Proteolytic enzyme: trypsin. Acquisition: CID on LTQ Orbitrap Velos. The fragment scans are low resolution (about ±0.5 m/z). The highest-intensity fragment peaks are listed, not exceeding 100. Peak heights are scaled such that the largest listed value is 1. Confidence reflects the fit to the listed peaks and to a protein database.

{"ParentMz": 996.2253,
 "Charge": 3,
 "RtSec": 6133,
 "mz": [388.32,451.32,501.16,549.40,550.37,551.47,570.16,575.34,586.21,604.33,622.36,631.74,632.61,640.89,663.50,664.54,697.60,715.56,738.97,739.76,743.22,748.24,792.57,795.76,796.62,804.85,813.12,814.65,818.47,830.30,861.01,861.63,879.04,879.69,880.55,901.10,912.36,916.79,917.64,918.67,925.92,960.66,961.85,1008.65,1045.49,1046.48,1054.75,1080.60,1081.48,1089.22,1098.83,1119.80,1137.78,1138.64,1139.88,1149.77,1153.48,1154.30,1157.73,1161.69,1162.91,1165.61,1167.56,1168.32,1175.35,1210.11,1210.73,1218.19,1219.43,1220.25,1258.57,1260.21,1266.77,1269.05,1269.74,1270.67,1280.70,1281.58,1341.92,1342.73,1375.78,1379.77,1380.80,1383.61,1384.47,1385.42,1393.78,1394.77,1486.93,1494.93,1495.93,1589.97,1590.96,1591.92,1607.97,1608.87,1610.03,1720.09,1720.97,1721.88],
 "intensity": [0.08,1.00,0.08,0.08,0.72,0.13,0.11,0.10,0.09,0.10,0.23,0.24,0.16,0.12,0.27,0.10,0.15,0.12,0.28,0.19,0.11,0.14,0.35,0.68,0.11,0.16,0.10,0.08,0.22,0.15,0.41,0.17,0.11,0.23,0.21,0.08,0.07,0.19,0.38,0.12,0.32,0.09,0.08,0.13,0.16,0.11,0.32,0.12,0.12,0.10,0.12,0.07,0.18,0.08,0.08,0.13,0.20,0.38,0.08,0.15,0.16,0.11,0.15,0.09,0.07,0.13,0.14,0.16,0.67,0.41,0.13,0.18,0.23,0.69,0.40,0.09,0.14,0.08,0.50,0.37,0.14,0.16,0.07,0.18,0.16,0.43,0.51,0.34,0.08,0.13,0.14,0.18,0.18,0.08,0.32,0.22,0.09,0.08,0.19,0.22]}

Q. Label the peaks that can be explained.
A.
451.32,y1
550.37,y2
663.50,y3
792.57,y4
879.69,y5
1008.65,y6
1137.78,y7
1266.77,y8
1379.77,y9
622.36,b3
818.47,b5
917.64,b6
1080.60,b7
1167.56,b8
1280.70,b9
1393.78,b10
697.60,b10^2
1494.93,b11
748.24,b11^2
1607.97,b12
804.85,b12^2
1720.97,b13
861.01,b13^2
925.92,b14^2
1054.75,b16^2
1162.91,b18^2
1219.43,b19^2
1269.05,b20^2
1119.80,y7-18
604.33,b3-18
1375.78,b10-18
1589.97,b12-18
795.76,b12-18^2
916.79,b14-18^2
1089.22,b17-18^2
551.47,y2+i
664.54,y3+i
918.67,b6+i
1138.64,y7+i
1281.58,b9+i
1380.80,y9+i
1394.77,b10+i
1495.93,b11+i
1590.96,b12-18+i
1608.87,b12+i
1721.88,b13+i

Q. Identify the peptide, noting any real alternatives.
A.
1. [+304.2054]-TSEPVVYSLITLLEEESEIVK[+304.2054]: 99%

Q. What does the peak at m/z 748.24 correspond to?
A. The ion b11^2 gives the peak at m/z 748.24; it corresponds to the first 11 residues (TSEPVVYSLIT), charge 2+.

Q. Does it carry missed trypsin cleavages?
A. None present.

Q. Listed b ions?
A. b3, b5, b6, b7, b8, b9, b10, b11, b12, b13, b14, b16, b18, b19 and b20.

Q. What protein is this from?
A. RNA helicase (Dhx57, A0A0G2JZH9, Rattus norvegicus), residues 501 to 521.